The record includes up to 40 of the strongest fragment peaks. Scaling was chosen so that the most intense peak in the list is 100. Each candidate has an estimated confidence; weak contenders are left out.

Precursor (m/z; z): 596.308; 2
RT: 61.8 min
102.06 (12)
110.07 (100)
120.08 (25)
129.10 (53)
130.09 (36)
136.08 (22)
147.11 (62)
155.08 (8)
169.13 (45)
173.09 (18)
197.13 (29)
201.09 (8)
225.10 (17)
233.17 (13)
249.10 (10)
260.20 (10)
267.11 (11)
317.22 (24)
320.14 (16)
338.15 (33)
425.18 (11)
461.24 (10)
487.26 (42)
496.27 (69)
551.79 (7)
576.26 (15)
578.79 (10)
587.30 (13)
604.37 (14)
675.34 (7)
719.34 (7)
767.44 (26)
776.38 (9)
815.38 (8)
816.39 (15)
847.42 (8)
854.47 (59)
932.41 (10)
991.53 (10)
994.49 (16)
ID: AEHSYSSLGLK [99%]
Modifications: none
Calculated monoisotopic mass: 1190.5932 Da
Explained intensity: 75%
Backbone bonds with an ion: 7 of 10
Ions assigned:
* 147.11 = y1
* 260.20 = y2
* 317.22 = y3
* 604.37 = y6
* 767.44 = y7
* 854.47 = y8
* 991.53 = y9
* 496.27 = y9++
* 201.09 = b2
* 338.15 = b3
* 425.18 = b4
* 932.41 = b9
* 129.10 = y1-H2O
* 130.09 = y1-NH3
* 487.26 = y9-H2O++
* 551.79 = y10-H2O++
* 320.14 = b3-H2O
* 173.09 = a2
* 587.30 = p-H2O++
* 225.10 = internal HS
* 249.10 = internal EH-H2O
* 267.11 = internal EH
* 102.06 = Imm-E
* 110.07 = Imm-H
* 136.08 = Imm-Y

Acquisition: organism=Homo sapiens. Conditions of this sample: method: Q Exactive, LC-MS/MS. Precursors were fragmented using HCD.